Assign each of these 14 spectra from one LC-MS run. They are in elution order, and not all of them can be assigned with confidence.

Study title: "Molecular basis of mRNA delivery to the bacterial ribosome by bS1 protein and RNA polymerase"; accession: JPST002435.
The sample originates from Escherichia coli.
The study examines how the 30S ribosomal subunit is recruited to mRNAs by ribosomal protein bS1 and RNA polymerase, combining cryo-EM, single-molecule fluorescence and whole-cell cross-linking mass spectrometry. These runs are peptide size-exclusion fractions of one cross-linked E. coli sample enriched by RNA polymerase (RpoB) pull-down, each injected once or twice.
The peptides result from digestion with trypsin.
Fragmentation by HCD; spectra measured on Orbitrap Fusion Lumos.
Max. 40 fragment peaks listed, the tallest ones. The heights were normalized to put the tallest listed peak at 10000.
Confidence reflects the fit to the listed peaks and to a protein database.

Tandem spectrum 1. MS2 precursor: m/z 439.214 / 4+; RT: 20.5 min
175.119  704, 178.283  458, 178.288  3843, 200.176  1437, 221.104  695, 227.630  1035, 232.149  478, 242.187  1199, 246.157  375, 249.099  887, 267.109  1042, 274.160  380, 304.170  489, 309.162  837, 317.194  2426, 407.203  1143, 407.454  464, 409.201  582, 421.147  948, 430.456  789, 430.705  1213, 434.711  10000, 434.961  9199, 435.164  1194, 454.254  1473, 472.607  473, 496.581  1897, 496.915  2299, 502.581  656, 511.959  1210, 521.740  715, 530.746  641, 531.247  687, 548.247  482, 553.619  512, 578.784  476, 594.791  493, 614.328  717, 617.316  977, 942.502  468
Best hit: unknown

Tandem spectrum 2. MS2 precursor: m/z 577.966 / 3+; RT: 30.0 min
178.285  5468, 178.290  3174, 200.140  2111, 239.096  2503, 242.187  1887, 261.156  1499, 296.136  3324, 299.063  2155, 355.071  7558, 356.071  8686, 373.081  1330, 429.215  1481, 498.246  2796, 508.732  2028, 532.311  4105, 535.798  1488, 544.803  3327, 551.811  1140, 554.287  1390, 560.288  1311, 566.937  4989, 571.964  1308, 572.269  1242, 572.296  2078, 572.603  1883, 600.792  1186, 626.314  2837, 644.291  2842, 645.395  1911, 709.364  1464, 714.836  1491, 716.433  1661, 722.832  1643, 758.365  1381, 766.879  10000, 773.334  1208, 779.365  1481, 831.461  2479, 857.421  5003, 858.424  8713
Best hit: AKDE(+14.02)ADEKDAIATVNK
ID confidence: possible, 55%
Other contenders: AKDEAD(+14.02)EKDAIATVNK (unlikely, 20%); AKDEADE(+14.02)KDAIATVNK (unlikely, 5%); something else (unlikely, 20%)
Peak assignments (best match): y14²⁺ at 766.879 | y5 at 532.311 | y10²⁺ at 544.803 | b6 at 644.291 | y8 at 831.461 | b2 at 200.140 | precursor-NH3³⁺ at 572.296 | b9²⁺ at 508.732 | y6 at 645.395 | y7 at 716.433 | y2 at 261.156 | y10-H2O²⁺ at 535.798 | y13²⁺ at 709.364 | y15³⁺ at 554.287 | y14-NH3²⁺ at 758.365 | precursor-H2O³⁺ at 571.964 | b7 at 773.334 | b11²⁺ at 600.792

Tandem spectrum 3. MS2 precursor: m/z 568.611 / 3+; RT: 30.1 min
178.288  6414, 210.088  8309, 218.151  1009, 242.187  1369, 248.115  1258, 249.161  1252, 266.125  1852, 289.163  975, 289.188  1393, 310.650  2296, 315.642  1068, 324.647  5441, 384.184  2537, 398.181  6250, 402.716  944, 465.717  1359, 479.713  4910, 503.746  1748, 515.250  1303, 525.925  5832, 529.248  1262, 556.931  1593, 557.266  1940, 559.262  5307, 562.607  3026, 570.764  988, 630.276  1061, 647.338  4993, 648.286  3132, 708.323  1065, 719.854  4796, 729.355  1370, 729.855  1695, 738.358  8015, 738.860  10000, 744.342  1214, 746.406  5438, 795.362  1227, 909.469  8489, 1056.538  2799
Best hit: GAHGTSHFYVTQEAAK
ID confidence: probable, 90%
Mods: none
Peak assignments: y8 at 909.469 | b8²⁺ at 398.181 | y14³⁺ at 525.925 | b7²⁺ at 324.647 | y7 at 746.406 | y6 at 647.338 | b9²⁺ at 479.713 | y13²⁺ at 719.854 | b7 at 648.286 | precursor-H2O³⁺ at 562.607 | y9 at 1056.538 | b3 at 266.125 | y3 at 289.188 | b10²⁺ at 529.248 | b3-H2O at 248.115 | b8 at 795.362 | b7-H2O²⁺ at 315.642 | b13²⁺ at 708.323 | b7-H2O at 630.276 | y2 at 218.151 | b11-H2O²⁺ at 570.764

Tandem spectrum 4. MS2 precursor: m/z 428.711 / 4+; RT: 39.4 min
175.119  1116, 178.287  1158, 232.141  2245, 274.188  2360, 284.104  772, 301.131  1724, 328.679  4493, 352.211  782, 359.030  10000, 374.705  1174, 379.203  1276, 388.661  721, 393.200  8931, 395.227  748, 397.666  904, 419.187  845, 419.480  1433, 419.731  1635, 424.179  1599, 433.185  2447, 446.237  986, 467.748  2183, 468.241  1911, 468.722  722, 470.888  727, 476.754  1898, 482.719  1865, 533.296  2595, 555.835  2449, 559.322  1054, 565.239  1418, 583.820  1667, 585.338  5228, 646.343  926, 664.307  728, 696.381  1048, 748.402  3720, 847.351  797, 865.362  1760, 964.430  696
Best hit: YHPHGDSAVYDT(-18.01)IVR
ID confidence: possible, 55%
Other contenders: YHPHGDSAVYD(-18.01)TIVR (unlikely, 30%)
Peak assignments (best match): y5 at 585.338 | y6 at 748.402 | b8²⁺ at 433.185 | y2 at 274.188 | b9²⁺ at 482.719 | b8 at 865.362 | b2 at 301.131 | b8-H2O²⁺ at 424.179 | int. PHGDSA at 565.239 | y6²⁺ at 374.705 | y1 at 175.119 | b7²⁺ at 397.666 | b8-H2O at 847.351 | b7-H2O²⁺ at 388.661 | b9 at 964.430

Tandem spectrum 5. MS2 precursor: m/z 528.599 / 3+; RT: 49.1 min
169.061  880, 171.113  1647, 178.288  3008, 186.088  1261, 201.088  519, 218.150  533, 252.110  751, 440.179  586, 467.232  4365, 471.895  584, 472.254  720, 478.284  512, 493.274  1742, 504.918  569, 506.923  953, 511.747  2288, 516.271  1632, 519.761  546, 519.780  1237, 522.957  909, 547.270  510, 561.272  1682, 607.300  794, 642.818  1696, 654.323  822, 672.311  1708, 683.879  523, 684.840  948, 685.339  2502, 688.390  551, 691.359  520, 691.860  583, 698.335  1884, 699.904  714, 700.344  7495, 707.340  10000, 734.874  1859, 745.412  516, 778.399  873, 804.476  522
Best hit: AVEALDHC(+57.02)VE(+14.02)EVAK
ID confidence: unlikely, 20%
Other contenders: AVEALDHC(+57.02)VEE(+14.02)VAK (unlikely, 20%); something else (possible, 60%)
Peak assignments (best match): y12²⁺ at 707.340 | y12-H2O²⁺ at 698.335 | y11²⁺ at 642.818 | b2 at 171.113 | y10²⁺ at 607.300 | y12³⁺ at 471.895 | y13³⁺ at 504.918 | y6 at 688.390 | y2 at 218.150

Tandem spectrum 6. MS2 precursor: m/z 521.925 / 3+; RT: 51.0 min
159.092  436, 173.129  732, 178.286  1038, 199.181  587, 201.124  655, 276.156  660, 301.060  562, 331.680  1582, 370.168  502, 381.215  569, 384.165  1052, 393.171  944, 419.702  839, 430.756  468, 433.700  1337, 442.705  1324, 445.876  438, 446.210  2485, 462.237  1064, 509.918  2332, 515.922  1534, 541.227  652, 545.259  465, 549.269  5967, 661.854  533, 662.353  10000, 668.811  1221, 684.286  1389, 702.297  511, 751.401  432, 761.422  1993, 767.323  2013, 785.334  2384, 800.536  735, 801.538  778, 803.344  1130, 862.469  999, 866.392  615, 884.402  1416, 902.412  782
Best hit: EEKDGE(+14.02)TVISWEK
ID confidence: likely, 70%
Other contenders: E(+14.02)EKDGETVISWEK (unlikely, 5%); EE(+14.02)KDGETVISWEK (unlikely, 5%); something else (unlikely, 20%)
Peak assignments (best match): y5 at 662.353 | y4 at 549.269 | b7-H2O at 785.334 | y6 at 761.422 | y5²⁺ at 331.680 | precursor-H2O³⁺ at 515.922 | b8-H2O at 884.402 | b6-H2O at 684.286 | b8-H2O²⁺ at 442.705 | b7 at 803.344 | y3 at 462.237 | y7 at 862.469 | b7-H2O²⁺ at 393.171 | b8 at 902.412 | int. TV-CO at 173.129 | y2 at 276.156 | int. TV at 201.124 | b5-H2O at 541.227 | y6²⁺ at 381.215 | b6 at 702.297 | immonium W at 159.092

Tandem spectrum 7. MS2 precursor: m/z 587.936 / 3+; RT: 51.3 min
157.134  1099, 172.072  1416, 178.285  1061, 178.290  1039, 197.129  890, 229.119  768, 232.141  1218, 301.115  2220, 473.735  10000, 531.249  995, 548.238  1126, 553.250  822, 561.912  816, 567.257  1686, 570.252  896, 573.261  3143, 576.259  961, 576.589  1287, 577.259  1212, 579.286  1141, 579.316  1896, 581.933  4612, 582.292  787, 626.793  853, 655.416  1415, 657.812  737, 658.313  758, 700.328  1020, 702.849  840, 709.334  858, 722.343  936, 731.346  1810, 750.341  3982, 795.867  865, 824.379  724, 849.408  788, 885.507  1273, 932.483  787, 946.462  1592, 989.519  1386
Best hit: NGEFIEITEKDTEGR, carrying an aluminium ion in place of three protons (+23.958 Da) at an undetermined site
ID confidence: possible, 40%
Other contenders: something else (possible, 60%)
Peak assignments: precursor-H2O³⁺ at 581.933 | b3 at 301.115 | y12²⁺ at 731.346 | b2 at 172.072 | y2 at 232.141 | y5 at 577.259 | y12-H2O²⁺ at 722.343 | y13²⁺ at 795.867 | y11²⁺ M+1 at 658.313 | y11²⁺ at 657.812 | y14²⁺ at 824.379

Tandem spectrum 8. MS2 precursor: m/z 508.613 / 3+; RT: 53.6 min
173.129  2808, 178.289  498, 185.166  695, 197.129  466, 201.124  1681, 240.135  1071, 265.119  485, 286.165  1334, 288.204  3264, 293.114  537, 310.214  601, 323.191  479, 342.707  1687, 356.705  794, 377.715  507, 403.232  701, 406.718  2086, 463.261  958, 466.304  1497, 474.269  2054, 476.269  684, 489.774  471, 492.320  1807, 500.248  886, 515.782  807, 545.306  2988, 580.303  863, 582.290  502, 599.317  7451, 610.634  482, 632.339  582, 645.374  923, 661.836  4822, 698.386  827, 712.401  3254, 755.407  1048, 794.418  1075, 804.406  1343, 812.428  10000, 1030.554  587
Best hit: GADKQVIGQ(-17.03)VAADLR
ID confidence: likely, 70%
Other contenders: something else (unlikely, 30%)
Peak assignments: y8 at 812.428 | b6 at 599.317 | y2 at 288.204 | b7 at 712.401 | y5 at 545.306 | y8²⁺ at 406.718 | y4 at 474.269 | y8-H2O at 794.418 | y7 at 755.407 | y9²⁺ at 463.261 | b5 at 500.248 | y13²⁺ at 698.386 | b7²⁺ at 356.705 | y3 at 403.232 | b6-NH3 at 582.290

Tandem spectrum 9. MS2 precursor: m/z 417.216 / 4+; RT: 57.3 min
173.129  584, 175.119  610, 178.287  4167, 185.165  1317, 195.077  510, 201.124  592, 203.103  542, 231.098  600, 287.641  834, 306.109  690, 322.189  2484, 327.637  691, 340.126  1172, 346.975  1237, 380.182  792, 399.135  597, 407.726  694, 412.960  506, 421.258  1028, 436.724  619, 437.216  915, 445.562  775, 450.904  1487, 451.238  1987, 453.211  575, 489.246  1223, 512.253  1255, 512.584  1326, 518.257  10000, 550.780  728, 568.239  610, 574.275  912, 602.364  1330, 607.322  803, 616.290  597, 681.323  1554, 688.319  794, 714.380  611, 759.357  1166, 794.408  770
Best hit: ISDHLDLLANHDFR
ID confidence: confident, 99%
Mods: none
Peak assignments: y13³⁺ at 518.257 | y2 at 322.189 | y11³⁺ M+1 at 451.238 | b6 at 681.323 | y11³⁺ at 450.904 | y12³⁺ at 489.246 | int. SDH at 340.126 | y6 at 759.357 | y3 at 437.216 | y4 at 574.275 | y4²⁺ at 287.641 | y10²⁺ at 607.322 | y5 at 688.319 | y6²⁺ at 380.182 | b7 at 794.408 | y9²⁺ at 550.780 | y7²⁺ at 436.724 | y1 at 175.119 | b2 at 201.124 | a2 at 173.129 | b4 at 453.211 | precursor-NH3⁴⁺ at 412.960

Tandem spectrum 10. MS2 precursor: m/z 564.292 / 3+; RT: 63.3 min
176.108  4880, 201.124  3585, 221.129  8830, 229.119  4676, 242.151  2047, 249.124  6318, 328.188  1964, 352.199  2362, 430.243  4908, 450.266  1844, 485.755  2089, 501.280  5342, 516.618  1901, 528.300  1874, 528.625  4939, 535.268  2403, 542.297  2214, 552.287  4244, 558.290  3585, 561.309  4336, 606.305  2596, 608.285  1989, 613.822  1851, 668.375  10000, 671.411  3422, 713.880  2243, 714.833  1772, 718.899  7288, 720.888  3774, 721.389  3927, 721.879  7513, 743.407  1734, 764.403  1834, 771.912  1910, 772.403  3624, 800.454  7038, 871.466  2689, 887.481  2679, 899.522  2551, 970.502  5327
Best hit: no confident match

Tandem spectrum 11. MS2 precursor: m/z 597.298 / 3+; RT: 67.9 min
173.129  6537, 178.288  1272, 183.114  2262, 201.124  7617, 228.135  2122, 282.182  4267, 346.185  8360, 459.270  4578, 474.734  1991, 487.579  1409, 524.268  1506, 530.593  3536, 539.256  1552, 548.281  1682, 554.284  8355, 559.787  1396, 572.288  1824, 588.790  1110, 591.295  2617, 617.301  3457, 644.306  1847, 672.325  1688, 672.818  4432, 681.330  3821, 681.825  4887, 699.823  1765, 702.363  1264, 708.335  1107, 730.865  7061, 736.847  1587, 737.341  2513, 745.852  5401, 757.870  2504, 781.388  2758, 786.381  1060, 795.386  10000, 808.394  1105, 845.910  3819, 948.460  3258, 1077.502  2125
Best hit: no confident match

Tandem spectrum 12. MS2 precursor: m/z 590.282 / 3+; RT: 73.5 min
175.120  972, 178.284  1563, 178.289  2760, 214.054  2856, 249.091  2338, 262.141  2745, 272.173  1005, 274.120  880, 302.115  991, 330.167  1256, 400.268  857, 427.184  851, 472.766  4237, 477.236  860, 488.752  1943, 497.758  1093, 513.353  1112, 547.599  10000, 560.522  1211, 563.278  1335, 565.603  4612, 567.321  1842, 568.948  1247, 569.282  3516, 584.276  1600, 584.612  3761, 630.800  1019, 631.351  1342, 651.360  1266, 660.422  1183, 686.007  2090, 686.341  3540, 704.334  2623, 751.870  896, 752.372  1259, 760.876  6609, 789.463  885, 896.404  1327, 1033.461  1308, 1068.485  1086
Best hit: TM(+15.99)LFNIHTLDW(+3.99)DDK
ID confidence: unlikely, 35%
Other contenders: something else (likely, 65%)
Peak assignments: y12²⁺ at 760.876 | y2 at 262.141 | y11²⁺ at 704.334 | b2 at 249.091 | precursor-H2O³⁺ at 584.276 | y7 at 896.404 | y8 at 1033.461 | y12-H2O²⁺ M+1 at 752.372 | int. TLD at 330.167 | precursor-CH4SO³⁺ at 568.948 | y10²⁺ at 630.800 | y12-H2O²⁺ at 751.870

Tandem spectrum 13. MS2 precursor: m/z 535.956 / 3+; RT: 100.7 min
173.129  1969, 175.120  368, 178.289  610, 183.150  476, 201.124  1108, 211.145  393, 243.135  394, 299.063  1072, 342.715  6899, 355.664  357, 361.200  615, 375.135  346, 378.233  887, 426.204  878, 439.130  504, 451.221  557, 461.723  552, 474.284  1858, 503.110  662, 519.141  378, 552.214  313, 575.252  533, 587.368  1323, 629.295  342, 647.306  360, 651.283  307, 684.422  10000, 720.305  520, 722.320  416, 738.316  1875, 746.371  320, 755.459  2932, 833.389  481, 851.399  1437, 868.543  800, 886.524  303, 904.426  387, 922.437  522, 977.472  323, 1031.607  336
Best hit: SLVDC(+57.02)YLAPLLWR
ID confidence: confident, 99%
Mods: carbamidomethylation on C5
Peak assignments: y5 at 684.422 | y5²⁺ at 342.715 | y6 at 755.459 | a2 at 173.129 | b6 at 738.316 | y3 at 474.284 | b7 at 851.399 | y4 at 587.368 | b2 at 201.124 | y6²⁺ at 378.233 | y7 at 868.543 | y2 at 361.200 | b5 at 575.252 | b8 at 922.437 | b6-H2O at 720.305 | int. DC(+57.02)Y at 439.130 | b7-H2O at 833.389 | int. PL-CO at 183.150 | int. PL at 211.145 | b8-H2O at 904.426 | y1 at 175.120 | int. VDC(+57.02) at 375.135 | y8 at 1031.607 | int. DC(+57.02)YL at 552.214

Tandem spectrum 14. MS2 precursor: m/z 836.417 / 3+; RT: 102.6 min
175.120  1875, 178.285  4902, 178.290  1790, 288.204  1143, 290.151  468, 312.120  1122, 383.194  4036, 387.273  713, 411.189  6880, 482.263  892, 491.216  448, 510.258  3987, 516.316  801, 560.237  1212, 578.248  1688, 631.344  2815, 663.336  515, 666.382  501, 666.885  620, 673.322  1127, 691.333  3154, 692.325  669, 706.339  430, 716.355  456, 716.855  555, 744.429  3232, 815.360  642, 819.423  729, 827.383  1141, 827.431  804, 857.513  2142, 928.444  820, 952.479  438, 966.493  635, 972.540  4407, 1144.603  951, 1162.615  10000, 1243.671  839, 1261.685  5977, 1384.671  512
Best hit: not identified